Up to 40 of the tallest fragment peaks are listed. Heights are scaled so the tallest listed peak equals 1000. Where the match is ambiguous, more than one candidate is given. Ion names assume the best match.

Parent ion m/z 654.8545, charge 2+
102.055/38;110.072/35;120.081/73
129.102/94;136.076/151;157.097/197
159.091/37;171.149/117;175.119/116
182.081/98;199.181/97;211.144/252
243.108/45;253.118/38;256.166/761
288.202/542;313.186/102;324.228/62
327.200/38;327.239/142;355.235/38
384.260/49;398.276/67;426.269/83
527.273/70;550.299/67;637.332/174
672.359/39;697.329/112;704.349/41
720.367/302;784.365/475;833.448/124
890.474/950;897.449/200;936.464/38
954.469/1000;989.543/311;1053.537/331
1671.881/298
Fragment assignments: 954.469 y8, 890.474 y8-CH4SO, 256.166 b3, 288.202 y2, 784.365 y6, 1053.537 y9, 989.543 y9-CH4SO, 720.367 y6-CH4SO, 897.449 y7, 157.097 b2, 327.239 a4, 833.448 y7-CH4SO, 175.119 y1, 697.329 y5, 313.186 int. GVVG, 129.102 a2, 120.081 F immonium, 527.273 y9(2+), 550.299 y4, 936.464 y8-H2O, 355.235 b4
Best hit: VGVVGLSM(ox)FDLR [very high]
Molecular formula: C58H97N15O17S | Theoretical neutral mass: 1307.6908 Da | Cleavages seen: 9 of 11 | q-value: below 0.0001 | Protein: Gfo/Idh/MocA-like oxidoreductase N-terminal domain-containing protein (SMACR_06595, A0A8S8ZXE7) | Location: 31-42 | Order not shown by the fragments: V1-G2, F9-D10

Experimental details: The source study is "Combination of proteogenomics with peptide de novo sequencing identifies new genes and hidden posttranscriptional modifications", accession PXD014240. Source organism: Sordaria macrospora. Sample conditions: strain: R19027 (wild type); genotype: wild type; genome: PRJNA391581; material: mycelium; time: 7 days; medium: BMM liquid medium; method: trypsin digestion, pH 8. Enzymatic digestion was performed using trypsin.